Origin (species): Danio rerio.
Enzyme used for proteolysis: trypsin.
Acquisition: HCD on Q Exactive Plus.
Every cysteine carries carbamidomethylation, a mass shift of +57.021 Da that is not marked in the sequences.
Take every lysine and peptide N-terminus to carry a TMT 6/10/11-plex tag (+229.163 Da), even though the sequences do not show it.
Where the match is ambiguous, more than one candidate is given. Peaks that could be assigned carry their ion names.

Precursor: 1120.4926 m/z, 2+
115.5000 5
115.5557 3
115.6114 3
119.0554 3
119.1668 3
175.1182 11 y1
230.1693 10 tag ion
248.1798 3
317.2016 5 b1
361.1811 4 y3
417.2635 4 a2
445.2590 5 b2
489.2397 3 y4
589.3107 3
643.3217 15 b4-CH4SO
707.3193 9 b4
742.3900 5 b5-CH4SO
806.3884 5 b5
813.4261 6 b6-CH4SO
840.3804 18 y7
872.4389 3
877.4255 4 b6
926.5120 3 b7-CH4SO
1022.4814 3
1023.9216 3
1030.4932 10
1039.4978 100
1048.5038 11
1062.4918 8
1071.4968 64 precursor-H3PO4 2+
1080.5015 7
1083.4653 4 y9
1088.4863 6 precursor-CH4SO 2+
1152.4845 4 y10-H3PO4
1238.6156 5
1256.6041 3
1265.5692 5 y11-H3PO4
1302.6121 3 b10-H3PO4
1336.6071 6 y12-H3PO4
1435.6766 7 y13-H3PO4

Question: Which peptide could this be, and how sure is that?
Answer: SQM(+15.99)DVALS(+79.97)QDSTYQGER
Conf.: secure, 99%